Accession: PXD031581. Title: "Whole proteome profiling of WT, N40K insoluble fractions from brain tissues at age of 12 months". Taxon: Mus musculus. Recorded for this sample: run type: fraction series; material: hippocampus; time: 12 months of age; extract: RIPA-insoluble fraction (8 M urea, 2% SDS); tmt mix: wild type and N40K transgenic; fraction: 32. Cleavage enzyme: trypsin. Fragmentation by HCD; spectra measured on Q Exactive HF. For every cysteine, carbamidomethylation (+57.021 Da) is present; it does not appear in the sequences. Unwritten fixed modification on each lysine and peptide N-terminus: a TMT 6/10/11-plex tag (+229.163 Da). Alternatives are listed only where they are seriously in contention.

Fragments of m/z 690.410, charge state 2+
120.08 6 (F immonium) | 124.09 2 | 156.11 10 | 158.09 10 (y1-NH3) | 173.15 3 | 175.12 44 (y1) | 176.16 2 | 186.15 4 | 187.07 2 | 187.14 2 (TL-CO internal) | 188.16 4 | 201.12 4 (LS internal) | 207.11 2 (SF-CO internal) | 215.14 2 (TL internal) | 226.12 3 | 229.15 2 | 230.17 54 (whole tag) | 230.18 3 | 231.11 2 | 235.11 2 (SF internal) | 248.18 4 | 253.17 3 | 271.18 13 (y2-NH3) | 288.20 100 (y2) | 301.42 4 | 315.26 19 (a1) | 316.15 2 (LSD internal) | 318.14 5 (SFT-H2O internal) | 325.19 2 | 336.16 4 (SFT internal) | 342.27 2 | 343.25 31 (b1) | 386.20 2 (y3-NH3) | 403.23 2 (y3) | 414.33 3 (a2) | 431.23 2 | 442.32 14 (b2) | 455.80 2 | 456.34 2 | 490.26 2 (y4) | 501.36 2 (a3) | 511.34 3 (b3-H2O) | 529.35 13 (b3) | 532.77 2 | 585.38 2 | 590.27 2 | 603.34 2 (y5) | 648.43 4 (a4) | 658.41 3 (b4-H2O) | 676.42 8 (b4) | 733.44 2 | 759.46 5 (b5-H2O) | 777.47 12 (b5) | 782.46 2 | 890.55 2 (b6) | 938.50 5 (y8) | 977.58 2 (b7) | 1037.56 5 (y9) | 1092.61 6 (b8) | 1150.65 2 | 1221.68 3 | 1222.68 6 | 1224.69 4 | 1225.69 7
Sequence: LVSFTLSDLR
Probability correct: 99%
Mods: only the fixed ones | Elemental formula: C60[13C]4H107N14[15N]O18 | Calculated mass: 1378.8023 Da | Intensity explained: 82% | Cleavages seen: 9 of 9 | Protein: E3 ubiquitin-protein ligase HECW2 (Hecw2, Q6I6G8) | Species: Mus musculus